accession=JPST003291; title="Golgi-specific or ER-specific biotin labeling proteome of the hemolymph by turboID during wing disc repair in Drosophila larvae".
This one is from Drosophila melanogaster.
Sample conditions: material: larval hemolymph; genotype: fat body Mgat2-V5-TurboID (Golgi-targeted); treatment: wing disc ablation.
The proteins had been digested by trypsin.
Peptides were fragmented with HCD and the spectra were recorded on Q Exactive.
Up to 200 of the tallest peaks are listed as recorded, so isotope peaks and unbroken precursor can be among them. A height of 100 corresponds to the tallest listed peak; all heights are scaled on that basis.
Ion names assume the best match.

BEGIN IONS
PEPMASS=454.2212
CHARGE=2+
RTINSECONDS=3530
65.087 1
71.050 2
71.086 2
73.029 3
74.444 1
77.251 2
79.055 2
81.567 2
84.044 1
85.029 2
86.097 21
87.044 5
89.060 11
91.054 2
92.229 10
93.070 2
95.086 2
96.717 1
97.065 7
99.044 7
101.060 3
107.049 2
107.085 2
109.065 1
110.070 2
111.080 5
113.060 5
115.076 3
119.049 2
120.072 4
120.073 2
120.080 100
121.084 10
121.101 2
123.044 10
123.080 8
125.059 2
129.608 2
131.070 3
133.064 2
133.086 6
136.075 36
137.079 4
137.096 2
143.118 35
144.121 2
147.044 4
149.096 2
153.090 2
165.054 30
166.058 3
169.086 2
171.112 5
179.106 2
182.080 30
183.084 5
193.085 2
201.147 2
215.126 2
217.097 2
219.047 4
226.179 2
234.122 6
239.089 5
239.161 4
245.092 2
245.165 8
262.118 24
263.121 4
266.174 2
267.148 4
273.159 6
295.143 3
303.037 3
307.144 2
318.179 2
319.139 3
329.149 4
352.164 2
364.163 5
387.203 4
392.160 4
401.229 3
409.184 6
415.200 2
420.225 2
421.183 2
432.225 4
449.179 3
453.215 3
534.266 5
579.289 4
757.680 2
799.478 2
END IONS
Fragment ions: nothing assigned
Interpretation: not identified